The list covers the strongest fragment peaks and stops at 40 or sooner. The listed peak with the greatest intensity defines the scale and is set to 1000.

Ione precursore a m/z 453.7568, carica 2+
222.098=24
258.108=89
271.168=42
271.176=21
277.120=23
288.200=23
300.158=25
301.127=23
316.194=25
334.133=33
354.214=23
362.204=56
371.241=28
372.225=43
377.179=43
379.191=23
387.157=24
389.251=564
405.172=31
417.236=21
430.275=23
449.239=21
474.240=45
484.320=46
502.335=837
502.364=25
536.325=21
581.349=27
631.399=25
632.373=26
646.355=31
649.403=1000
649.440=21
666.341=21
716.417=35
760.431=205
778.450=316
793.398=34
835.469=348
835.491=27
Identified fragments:
m/z 288.200: y2 +LR
m/z 389.251: y3 +T
m/z 502.335: y4 +I
m/z 649.403: y5 +F
m/z 778.450: y6 +E
m/z 835.469: y7 +G
m/z 258.108: b3 +AGE
m/z 405.172: b4 +F
m/z 271.176: y2-NH3
m/z 371.241: y3-H2O
m/z 372.225: y3-NH3
m/z 484.320: y4-H2O
m/z 631.399: y5-H2O
m/z 632.373: y5-NH3
m/z 760.431: y6-H2O
m/z 377.179: a4
m/z 277.120: internal-EF
Suggested sequence: AGEFITLR - 99%
Modifications: none; Formula: C41H67N11O12; Calculated monoisotopic mass: 905.4971 Da; Bond coverage: 6 of 7; Source protein: Arginine--tRNA ligase (argS, Q57DN0); Residues whose order the peaks leave open: L7-R8

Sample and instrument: Source organism: Brucella abortus. Conditions of this sample: material: cell lysate; extract: Strep-tag affinity pull-down of MpcA (MagStrep XT beads). Enzyme: trypsin. Recorded on timsTOF Pro.